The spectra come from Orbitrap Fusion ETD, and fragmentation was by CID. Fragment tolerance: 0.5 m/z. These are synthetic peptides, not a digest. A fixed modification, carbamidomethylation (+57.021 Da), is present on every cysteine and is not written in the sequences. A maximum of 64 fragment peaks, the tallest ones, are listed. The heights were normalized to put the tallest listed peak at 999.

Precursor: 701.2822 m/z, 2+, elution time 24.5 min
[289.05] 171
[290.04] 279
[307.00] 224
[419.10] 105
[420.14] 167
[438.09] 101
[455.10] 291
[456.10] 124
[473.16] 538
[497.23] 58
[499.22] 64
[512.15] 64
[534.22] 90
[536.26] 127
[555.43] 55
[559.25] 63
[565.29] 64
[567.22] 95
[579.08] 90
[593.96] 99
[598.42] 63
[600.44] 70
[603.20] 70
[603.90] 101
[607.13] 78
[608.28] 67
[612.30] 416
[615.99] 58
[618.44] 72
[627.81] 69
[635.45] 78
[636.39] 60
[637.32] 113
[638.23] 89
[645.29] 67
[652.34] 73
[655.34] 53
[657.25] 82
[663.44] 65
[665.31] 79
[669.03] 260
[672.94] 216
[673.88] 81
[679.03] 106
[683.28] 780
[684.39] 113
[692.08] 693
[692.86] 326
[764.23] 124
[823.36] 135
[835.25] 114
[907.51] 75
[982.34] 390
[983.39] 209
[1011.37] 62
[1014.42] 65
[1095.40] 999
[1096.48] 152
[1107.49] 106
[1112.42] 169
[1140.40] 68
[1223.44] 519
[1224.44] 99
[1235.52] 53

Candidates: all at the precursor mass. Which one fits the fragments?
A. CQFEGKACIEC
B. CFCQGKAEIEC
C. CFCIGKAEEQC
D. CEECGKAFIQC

D, CEECGKAFIQC.

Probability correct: 0.99
Annotated peaks: {"y2-18": 289.05, "b2": 290.04, "y2": 307.00, "b3": 419.10, "y3": 420.14, "y4": 567.22, "b4": 579.08, "b10(2+) or y10-18(2+)": 612.30, "y5": 638.23, "parent-18(2+)": 692.08, "b6": 764.23, "y7": 823.36, "b7": 835.25, "b8": 982.34, "y8": 983.39, "b9": 1095.40, "b9 M+1": 1096.48, "y9": 1112.42, "b10": 1223.44}